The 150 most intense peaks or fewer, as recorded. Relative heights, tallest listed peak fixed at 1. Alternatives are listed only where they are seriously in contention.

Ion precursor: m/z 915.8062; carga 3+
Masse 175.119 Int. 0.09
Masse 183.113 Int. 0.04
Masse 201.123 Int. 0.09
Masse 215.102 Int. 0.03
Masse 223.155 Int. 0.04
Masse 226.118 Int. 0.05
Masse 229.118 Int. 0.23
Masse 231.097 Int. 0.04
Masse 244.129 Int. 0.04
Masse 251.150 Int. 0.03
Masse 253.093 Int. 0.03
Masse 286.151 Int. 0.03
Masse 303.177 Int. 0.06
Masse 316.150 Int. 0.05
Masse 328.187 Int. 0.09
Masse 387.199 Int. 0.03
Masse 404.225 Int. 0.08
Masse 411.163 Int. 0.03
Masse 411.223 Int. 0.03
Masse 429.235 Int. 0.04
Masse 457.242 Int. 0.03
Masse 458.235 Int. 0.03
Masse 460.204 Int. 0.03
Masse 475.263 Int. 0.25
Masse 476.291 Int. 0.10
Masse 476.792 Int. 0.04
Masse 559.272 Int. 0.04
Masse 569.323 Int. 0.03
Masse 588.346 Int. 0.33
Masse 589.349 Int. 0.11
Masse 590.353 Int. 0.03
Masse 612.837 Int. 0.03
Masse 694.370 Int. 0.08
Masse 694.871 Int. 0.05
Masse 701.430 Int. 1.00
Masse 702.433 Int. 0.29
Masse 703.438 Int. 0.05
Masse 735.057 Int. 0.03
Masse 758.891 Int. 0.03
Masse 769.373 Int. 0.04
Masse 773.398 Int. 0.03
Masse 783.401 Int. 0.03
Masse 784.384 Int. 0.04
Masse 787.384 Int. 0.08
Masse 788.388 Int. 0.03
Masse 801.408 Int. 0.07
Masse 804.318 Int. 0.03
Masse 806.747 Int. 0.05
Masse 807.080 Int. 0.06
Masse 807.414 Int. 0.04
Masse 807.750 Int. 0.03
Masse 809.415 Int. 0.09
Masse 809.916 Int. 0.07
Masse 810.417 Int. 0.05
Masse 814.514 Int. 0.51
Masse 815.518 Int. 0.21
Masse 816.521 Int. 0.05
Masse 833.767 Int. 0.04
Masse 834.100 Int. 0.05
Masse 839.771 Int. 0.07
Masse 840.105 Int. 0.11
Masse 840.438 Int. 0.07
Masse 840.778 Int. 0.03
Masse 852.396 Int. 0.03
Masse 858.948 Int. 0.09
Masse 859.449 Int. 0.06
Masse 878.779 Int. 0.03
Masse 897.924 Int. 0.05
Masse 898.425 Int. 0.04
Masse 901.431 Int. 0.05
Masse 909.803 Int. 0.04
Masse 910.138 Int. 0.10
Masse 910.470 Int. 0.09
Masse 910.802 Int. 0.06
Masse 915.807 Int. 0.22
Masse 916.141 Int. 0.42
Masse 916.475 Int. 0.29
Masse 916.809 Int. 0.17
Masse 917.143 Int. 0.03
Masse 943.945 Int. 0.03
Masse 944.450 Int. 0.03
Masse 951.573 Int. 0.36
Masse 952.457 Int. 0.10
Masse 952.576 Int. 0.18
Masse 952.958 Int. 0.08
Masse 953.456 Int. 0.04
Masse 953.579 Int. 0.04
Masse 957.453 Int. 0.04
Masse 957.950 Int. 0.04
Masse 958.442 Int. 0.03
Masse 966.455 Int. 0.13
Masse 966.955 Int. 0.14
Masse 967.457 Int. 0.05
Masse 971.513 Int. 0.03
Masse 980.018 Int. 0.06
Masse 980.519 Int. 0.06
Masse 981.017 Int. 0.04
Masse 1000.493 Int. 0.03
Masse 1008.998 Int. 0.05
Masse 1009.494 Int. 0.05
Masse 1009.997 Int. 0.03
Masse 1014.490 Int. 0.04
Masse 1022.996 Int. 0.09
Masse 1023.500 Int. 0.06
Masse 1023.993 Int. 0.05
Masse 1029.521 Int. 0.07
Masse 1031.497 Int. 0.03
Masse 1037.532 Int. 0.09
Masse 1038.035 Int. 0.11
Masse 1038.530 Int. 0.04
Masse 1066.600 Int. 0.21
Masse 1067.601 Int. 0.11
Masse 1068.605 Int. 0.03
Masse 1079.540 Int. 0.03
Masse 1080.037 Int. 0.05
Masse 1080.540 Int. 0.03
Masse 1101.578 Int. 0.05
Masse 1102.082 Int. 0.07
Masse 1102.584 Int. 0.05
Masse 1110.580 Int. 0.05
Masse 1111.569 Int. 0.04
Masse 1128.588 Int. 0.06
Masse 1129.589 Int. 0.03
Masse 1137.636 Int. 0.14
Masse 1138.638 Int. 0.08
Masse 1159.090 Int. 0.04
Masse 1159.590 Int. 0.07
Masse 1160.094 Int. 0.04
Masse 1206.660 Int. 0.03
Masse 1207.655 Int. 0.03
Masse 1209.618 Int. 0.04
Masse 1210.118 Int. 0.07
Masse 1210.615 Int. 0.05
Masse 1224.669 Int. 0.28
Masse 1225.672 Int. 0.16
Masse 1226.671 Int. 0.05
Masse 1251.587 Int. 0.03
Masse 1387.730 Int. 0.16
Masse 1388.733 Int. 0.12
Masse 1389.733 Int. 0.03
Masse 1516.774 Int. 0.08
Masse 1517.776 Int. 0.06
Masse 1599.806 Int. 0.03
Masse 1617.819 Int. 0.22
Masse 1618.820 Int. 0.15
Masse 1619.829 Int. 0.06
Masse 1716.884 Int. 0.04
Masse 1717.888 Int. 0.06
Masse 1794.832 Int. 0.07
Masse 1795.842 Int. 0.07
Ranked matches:
1) LDVTDKDNKVTEYSADHIIIATGAR	99%
Molecular formula: C118H193N33O42
Theoretical neutral mass: 2744.3981 Da
Explained intensity: 91%
Bond coverage: 22 of 24
Source protein: Dihydrolipoyl dehydrogenase (Fjoh_4676, A5FAU2)
Position in protein: 120-144
Taxon: Flavobacterium johnsoniae
Neutral mass: 2744.397 Da
Stretches of unproven order: L1-D2, G23-A24
Peak assignments: 175.119 y1 | 303.177 y3 | 404.225 y4 | 475.263 y5 | 588.346 y6 | 701.430 y7 | 814.514 y8 | 951.573 y9 | 476.291 y9^2 | 1066.600 y10 | 1137.636 y11 | 569.323 y11^2 | 1224.669 y12 | 612.837 y12^2 | 1387.730 y13 | 694.370 y13^2 | 1516.774 y14 | 758.891 y14^2 | 1617.819 y15 | 809.415 y15^2 | 1716.884 y16 | 858.948 y16^2 | 980.018 y18^2 | 1037.532 y19^2 | 1101.578 y20^2 | 1159.090 y21^2 | 1209.618 y22^2 | 806.747 y22^3 | 839.771 y23^3 | 229.118 b2 | 328.187 b3 | 429.235 b4 | 787.384 b7 | 901.431 b8 | 1029.521 b9 | 1128.588 b10 | 1794.832 b16 | 897.924 b16^2 | 966.455 b17^2 | 1022.996 b18^2 | 1079.540 b19^2 | 286.151 y3-NH3 | 387.199 y4-NH3 | 458.235 y5-NH3 | 1206.660 y12-H2O | 1599.806 y15-H2O | 971.513 y18-NH3^2 | 411.223 b4-H2O | 769.373 b7-H2O | 1110.580 b10-H2O | 1111.569 b10-NH3 | 957.453 b17-H2O^2 | 1014.490 b18-NH3^2 | 201.123 a2 | 909.803 precursor-H2O^3 | 910.138 precursor-NH3^3 | 915.807 precursor^3 | 215.102 int. DV | 223.155 int. HI-CO | 231.097 int. TE | 244.129 int. DK | 251.150 int. HI | 253.093 int. DH | 316.150 int. DVT | 411.163 int. SADH | 457.242 int. DNKV | 460.204 int. TDKD | 476.792 y9^2 M+1 | 589.349 y6 M+1 | 590.353 y6 M+2 | 694.871 y13^2 M+1 | 702.433 y7 M+1 | 703.438 y7 M+2 | 788.388 b7 M+1 | 807.080 y22^3 M+1 | 807.414 y22^3 M+2 | 807.750 y22^3 M+3 | 809.916 y15^2 M+1 | 810.417 y15^2 M+2 | 815.518 y8 M+1 | 816.521 y8 M+2 | 840.105 y23^3 M+1 | 840.438 y23^3 M+2 | 840.778 y23^3 M+3 | 859.449 y16^2 M+1 | 898.425 b16^2 M+1 | 910.470 precursor-NH3^3 M+1 | 910.802 precursor-NH3^3 M+2 | 916.141 precursor^3 M+1 | 916.475 precursor^3 M+2 | 916.809 precursor^3 M+3 | 952.576 y9 M+1 | 953.579 y9 M+2 | 957.950 b17-H2O^2 M+1 | 966.955 b17^2 M+1 | 967.457 b17^2 M+2 | 980.519 y18^2 M+1 | 981.017 y18^2 M+2 | 1023.500 b18^2 M+1 | 1023.993 b18^2 M+2 | 1038.035 y19^2 M+1 | 1038.530 y19^2 M+2 | 1067.601 y10 M+1 | 1068.605 y10 M+2 | 1080.037 b19^2 M+1 | 1080.540 b19^2 M+2 | 1102.082 y20^2 M+1 | 1102.584 y20^2 M+2 | 1129.589 b10 M+1 | 1138.638 y11 M+1 | 1159.590 y21^2 M+1 | 1160.094 y21^2 M+2 | 1207.655 y12-H2O M+1 | 1210.118 y22^2 M+1 | 1210.615 y22^2 M+2 | 1225.672 y12 M+1 | 1226.671 y12 M+2 | 1388.733 y13 M+1 | 1389.733 y13 M+2 | 1517.776 y14 M+1 | 1618.820 y15 M+1 | 1619.829 y15 M+2 | 1717.888 y16 M+1 | 1795.842 b16 M+1

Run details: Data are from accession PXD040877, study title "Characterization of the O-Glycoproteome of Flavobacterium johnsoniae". Organism(s): Flavobacterium johnsoniae UW101. Conditions of this sample: strain: UW101; extract: SDS-PAGE gel bands, trypsin digest. Protein cleavage by trypsin. Data were collected on Orbitrap Fusion Lumos.